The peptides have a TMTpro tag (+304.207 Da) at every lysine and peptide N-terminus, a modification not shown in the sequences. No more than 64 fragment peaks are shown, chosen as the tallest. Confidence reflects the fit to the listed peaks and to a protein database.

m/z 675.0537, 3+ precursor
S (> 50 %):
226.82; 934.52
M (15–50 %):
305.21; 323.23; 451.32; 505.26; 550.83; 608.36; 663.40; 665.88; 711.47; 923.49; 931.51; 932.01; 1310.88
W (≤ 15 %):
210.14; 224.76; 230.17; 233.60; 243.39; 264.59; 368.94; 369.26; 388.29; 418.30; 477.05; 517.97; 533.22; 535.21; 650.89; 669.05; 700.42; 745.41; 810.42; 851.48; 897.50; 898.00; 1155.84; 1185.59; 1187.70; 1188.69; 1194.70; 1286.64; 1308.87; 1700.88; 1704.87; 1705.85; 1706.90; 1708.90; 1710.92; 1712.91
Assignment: KTFDLSVTNSFR
Chance of being right: 99%
PTMs: only the fixed ones | Calculated mass: 2022.1395 Da | Protein: Putative methyltransferase (Bd0926, Q6MPD1) | Protein's organism: Bdellovibrio bacteriovorus | Precursor neutral mass: 2022.139 Da
Peaks accounted for: 923.49: y8, 1185.59: y10, 1286.64: y11, 369.26: b1²⁺, 550.83: b4²⁺, 650.89: b6²⁺, 700.42: b7²⁺, 851.48: b10²⁺, 669.05: p-H2O³⁺, 305.21: intact tag

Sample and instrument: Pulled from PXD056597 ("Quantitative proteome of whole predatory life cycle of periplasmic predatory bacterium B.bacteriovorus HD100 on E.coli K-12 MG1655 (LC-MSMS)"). Organism of origin: Bdellovibrio bacteriovorus HD100. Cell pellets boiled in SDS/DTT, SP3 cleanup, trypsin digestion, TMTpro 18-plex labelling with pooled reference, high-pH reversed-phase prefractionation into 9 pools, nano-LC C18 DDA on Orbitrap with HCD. Sample details: strain: HD100 and K-12 MG1655; material: cell pellet; genotype: wild type; medium: Ca/HEPES buffer. Enzyme used for proteolysis: trypsin. The data come from Orbitrap Fusion Lumos.